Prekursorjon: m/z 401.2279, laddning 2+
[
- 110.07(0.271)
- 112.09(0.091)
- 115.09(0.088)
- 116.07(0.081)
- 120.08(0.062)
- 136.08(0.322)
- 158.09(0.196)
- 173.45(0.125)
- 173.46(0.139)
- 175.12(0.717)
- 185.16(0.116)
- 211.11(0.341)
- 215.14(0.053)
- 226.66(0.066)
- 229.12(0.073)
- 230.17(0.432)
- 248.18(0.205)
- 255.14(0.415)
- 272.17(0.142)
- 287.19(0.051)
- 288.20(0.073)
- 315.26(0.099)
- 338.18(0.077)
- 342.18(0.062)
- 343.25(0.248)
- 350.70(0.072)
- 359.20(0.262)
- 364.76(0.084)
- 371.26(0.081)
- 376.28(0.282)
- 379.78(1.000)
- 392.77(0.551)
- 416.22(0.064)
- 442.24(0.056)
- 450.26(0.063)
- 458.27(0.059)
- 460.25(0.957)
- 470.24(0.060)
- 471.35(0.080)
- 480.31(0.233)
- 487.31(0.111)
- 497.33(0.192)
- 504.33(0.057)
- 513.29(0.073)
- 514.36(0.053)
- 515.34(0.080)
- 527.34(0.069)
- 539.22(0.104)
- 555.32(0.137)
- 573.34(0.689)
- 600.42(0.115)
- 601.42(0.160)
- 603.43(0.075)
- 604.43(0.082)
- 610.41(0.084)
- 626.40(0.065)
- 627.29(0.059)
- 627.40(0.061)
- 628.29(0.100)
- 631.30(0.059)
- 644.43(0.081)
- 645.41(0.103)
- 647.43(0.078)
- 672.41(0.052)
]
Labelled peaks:
y1	175.12
y2	272.17
y3	359.20
y4	460.25
y5	573.34
y6	672.41
b2	229.12
y1-NH3	158.09
y2-NH3	255.14
y3-NH3	342.18
y4-H2O	442.24
y5-H2O	555.32
b2-H2O	211.11
immonium R-NH3	112.09
Peptide: [+42.0106]-SVLTSPR
Posterior probability: 0.99
Competing matches: none found
Modified residues: acetylation on the N-terminus
Molecular formula: C34H60N10O12
Backbone bonds with an ion: 6 of 6
Observed mass: 800.441 Da
Residues whose order the peaks leave open: none

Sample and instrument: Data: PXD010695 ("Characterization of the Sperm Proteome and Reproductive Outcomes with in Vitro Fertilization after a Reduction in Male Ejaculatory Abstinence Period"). organism=Homo sapiens. Sample conditions: material: sperm from semen; clinical group: normal. Protein digestion was performed with trypsin. MS/MS on Orbitrap Fusion, fragmentation by HCD.